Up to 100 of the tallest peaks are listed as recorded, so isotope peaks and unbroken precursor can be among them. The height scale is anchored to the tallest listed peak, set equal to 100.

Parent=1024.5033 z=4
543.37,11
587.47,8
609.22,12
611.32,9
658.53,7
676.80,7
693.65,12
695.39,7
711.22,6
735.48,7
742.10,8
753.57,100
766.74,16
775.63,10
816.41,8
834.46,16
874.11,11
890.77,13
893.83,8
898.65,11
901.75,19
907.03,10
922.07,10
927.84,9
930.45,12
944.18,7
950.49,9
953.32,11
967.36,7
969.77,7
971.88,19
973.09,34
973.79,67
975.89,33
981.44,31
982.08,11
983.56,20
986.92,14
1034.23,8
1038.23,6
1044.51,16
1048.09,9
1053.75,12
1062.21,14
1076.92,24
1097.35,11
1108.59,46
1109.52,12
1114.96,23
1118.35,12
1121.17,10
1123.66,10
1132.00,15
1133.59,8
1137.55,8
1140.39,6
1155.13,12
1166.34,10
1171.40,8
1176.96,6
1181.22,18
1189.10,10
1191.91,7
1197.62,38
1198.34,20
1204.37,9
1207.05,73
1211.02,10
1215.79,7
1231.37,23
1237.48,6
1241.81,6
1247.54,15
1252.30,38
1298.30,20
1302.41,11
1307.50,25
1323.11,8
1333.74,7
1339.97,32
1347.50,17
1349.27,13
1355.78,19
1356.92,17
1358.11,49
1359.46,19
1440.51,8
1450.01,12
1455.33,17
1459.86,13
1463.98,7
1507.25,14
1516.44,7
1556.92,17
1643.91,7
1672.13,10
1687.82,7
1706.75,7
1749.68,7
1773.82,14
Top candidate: ADVQMEFIQPPKEESQETPDISITPSDVTEPLPEAAR
Reliability: 0.90
Modifications: none
Calculated mass: 4093.9678 Da
Explained intensity: 28%
From protein: Microtubule-associated protein (MAP2, F1MEW3)
Protein's organism: Bos taurus
Neutral mass: 4093.984 Da
Residues whose order the peaks leave open: A1-D20, S22-I23, P25-S26, T29-E30, P31-L32, P33-R37
Fragment annotation:
- y5, 543.37
- y7-H2O, 735.48
- y14 2+, 742.10
- y7, 753.57
- y17 2+, 898.65
- y9, 983.56
- b18 2+ or b9-H2O, 1044.51
- y11, 1197.62
- b21-H2O 2+, 1198.34
- b21 2+, 1207.05
- b22-H2O 2+, 1241.81
- b23 2+, 1307.50
- b24 2+, 1358.11
- b26 2+, 1450.01
- b27 2+, 1507.25
- b28 2+, 1556.92
- b30 2+, 1672.13

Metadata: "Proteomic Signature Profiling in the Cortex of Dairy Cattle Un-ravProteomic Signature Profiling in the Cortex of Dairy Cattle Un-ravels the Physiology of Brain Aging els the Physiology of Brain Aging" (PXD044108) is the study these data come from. Sampled organism(s): Bos taurus. Experimental condition: material: brain cortex; health: healthy; treatment: aged (16-24 years). The peptides come from proteins digested with trypsin. These are CID spectra acquired on LTQ Orbitrap. Fragments were measured at unit resolution, so match them within 0.5 m/z.